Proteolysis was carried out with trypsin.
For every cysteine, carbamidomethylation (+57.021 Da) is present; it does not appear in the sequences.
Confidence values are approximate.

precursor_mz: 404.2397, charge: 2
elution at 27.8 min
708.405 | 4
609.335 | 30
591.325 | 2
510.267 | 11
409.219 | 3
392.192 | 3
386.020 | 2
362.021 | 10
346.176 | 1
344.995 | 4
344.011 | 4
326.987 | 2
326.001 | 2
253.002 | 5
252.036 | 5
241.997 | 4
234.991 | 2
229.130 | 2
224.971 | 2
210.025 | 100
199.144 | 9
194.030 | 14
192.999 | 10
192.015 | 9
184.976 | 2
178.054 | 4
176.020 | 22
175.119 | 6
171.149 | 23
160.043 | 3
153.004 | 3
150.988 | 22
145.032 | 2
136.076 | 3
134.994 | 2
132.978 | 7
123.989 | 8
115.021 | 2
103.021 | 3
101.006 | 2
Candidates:
  VVVTYAR (very strong)
Modified residues: none
Chemical formula: C37H62N10O10
Error: -0.2 ppm
Matched intensity: 27%
Order taken from the database: Y5-A6
Fragment ions: 136.076 imm. Y, 171.149 a2, 175.119 y1, 199.144 b2, 229.130 y2-NH3, 392.192 y3-NH3, 409.219 y3, 510.267 y4, 591.325 y5-H2O, 609.335 y5, 708.405 y6